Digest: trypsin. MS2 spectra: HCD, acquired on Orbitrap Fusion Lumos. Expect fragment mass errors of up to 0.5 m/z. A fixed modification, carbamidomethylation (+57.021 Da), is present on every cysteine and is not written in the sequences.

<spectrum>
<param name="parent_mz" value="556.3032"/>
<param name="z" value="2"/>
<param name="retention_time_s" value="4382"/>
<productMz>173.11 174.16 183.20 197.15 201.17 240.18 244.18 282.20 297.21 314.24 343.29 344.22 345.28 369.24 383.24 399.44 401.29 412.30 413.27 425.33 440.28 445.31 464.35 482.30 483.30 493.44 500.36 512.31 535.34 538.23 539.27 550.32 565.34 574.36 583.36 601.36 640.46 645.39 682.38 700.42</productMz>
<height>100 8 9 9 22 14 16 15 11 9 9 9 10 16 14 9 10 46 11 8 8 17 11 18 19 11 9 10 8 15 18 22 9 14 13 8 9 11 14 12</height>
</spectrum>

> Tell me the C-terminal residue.
Proline, symbol P.

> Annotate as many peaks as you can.
173.11 y2, 244.18 y3, 412.30 y5, 483.30 y6, 201.17 b2, 500.36 b5, 700.42 b7, 297.21 y4-H2O, 183.20 b2-H2O, 282.20 b3-H2O, 369.24 b4-H2O, 482.30 b5-H2O, 682.38 b7-H2O, 601.36 a6, 413.27 y5 iso1

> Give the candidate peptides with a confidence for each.
VTVSIEAPAAGP (high, 99%)

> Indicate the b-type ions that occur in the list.
b2, b5 and b7.

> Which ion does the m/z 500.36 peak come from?
You are looking at b5 at m/z 500.36, which corresponds to the first 5 residues (VTVSI), charge 1+.